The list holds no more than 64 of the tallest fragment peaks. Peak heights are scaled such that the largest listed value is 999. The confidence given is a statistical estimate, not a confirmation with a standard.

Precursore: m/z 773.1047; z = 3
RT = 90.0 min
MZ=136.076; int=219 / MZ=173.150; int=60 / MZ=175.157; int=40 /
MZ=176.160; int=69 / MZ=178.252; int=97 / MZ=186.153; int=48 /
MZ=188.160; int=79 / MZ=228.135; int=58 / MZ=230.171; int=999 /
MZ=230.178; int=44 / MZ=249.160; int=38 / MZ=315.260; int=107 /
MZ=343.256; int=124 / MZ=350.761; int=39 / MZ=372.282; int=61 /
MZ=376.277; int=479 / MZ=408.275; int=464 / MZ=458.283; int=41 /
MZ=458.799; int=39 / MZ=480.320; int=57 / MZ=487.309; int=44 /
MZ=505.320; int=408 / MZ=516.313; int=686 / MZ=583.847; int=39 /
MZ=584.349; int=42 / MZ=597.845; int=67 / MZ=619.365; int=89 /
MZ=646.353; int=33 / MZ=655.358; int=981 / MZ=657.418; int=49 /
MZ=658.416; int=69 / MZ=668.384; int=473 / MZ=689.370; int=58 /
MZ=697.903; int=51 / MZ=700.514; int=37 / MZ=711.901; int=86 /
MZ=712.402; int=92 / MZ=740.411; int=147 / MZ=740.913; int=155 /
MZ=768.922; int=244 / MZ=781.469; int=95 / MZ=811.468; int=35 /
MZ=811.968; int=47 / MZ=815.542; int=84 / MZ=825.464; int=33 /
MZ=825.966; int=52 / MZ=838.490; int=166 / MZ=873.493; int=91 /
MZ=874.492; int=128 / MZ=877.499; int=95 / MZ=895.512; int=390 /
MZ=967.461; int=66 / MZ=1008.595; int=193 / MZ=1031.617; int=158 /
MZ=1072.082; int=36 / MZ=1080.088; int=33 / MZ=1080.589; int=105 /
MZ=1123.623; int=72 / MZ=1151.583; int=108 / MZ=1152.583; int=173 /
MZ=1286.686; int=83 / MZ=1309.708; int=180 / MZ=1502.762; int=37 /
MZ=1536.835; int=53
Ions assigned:
- 376.277: y1
- 505.320: y2
- 668.384: y3
- 781.469: y4
- 838.490: y5
- 895.512: y6
- 1008.595: y7
- 1123.623: y8
- 1286.686: y9
- 1502.762: y11
- 343.256: b1
- 700.514: b2
- 350.761: b2^2
- 815.542: b3
- 408.275: b3^2
- 458.799: b4^2
- 1031.617: b5
- 516.313: b5^2
- 597.845: b6^2
- 1309.708: b7
- 655.358: b7^2
- 711.901: b8^2
- 740.411: b9^2
- 1536.835: b10
- 768.922: b10^2
- 825.464: b11^2
- 487.309: y2-18
- 877.499: y6-18
- 646.353: b7-18^2
- 315.260: a1
- 228.135: LGG internal
- 689.370: K[TMT6plex]DTD internal
- 136.076: immonium Y
- 230.171: cleaved tag
- 712.402: b8^2+i
- 740.913: b9^2+i
- 825.966: b11^2+i
Peptide matches: {"[TMT6plex]-IK[TMT6plex]DTDYDLGGLYEK[TMT6plex]": 0.99}
Elemental formula: C97[13C]12H172N19[15N]3O32; Calculated mass: 2316.2822 Da; Precursor mass error: +4.4 ppm; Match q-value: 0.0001; Species: Desulfitobacterium hafniense; Stretches of unproven order: none

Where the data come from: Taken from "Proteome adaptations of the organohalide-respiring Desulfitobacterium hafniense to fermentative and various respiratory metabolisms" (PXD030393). The sample was prepared from Desulfitobacterium hafniense DCB-2. The sample: strain: DCB-2; material: cells; extract: OFF-Gel peptide fraction; fraction: 01. The peptides result from digestion with trypsin. Instrument used: Orbitrap Fusion Lumos. Fragmentation used: HCD.